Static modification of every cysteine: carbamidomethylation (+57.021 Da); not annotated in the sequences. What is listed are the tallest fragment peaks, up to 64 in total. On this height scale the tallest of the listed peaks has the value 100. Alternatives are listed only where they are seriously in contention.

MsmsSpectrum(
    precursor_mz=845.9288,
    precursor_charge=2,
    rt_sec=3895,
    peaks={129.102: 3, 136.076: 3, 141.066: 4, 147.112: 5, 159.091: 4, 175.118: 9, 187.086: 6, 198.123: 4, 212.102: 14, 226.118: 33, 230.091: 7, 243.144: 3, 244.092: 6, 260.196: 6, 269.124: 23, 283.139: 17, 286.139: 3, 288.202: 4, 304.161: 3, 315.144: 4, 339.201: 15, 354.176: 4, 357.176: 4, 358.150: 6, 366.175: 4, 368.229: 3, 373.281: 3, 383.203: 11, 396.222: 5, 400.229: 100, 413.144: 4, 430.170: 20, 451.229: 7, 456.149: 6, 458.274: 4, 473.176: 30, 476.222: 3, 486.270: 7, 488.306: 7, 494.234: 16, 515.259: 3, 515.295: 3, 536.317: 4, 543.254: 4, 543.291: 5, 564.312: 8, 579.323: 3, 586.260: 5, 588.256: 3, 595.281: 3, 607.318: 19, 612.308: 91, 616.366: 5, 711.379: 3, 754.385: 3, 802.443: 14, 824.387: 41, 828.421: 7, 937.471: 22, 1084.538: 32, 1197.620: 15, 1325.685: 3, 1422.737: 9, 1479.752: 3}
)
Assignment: (+43.01)-PAGPQLFLPDPDPQR
Conf.: near certain
Theoretical neutral mass: 1689.8475 Da; Precursor error: -2.6 ppm; Intensity explained: 71%; Bond coverage: 12 of 14; Organism: Homo sapiens; Measured neutral mass: 1689.843 Da
Assignments:
- 400.23: y3
- 612.31: y5
- 824.39: y7
- 226.12: internal-PQ
- 1084.54: y9
- 269.12: b3
- 937.47: y8
- 607.32: b6
- 283.14: internal-GPQ
- 494.23: b5
- 339.20: internal-PQL
- 1197.62: y10
- 212.10: b2
- 383.20: y3-NH3
- 1422.74: y12
- 175.12: y1
- 486.27: internal-PQLF
- 396.22: internal-GPQL
- 354.18: internal-AGPQ
- 141.07: b1
- 366.18: b4
- 198.12: internal-PQ-CO
- 1479.75: y13
- 515.26: y4
- 1325.69: y11
- 579.32: a6
- 476.22: b5-H2O
- 754.39: b7
- 595.28: y5-NH3

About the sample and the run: Biological source: Homo sapiens. Proteins were subjected to digestion with trypsin. The spectra were recorded with HCD fragmentation.